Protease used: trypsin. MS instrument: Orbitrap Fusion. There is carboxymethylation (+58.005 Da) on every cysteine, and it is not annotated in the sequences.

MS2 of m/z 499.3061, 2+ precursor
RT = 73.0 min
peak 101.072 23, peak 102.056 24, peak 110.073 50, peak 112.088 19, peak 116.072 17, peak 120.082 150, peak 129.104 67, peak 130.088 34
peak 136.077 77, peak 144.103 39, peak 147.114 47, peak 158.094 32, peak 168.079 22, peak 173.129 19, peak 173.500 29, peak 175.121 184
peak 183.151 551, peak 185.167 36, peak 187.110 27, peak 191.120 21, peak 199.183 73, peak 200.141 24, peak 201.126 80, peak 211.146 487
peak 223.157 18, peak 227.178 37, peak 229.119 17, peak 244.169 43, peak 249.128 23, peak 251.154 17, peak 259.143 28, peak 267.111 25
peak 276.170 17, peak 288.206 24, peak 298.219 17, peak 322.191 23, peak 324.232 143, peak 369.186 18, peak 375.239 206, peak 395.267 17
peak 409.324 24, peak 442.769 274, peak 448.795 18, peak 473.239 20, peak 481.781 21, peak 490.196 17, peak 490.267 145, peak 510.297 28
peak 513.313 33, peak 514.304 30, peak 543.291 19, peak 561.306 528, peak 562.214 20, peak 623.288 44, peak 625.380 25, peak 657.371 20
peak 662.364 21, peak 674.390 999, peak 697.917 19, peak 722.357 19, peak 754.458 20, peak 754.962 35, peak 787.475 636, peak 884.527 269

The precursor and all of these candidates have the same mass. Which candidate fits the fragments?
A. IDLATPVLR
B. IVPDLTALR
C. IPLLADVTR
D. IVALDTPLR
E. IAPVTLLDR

It is C, IPLLADVTR. How many b and y ions does each candidate match? 5 for A, 4 for B, 11 for C, 4 for D and 3 for E.

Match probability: 99%
Fragment annotation: {"y1": 175.121, "y2": 276.170, "y3": 375.239, "y4": 490.267, "y5": 561.306, "y6": 674.390, "y7": 787.475, "y8": 884.527, "y8++": 442.769, "b2": 211.146, "b3": 324.232, "y1-NH3": 158.094, "y2-NH3": 259.143, "y4-NH3": 473.239, "y5-H2O": 543.291, "a2": 183.151, "int VT-CO": 173.129, "int LL-CO": 199.183, "int VT": 201.126, "int LL": 227.178, "int LLA": 298.219, "int PLLA": 395.267, "int PLLAD": 510.297, "imm(R-NH3)": 112.088}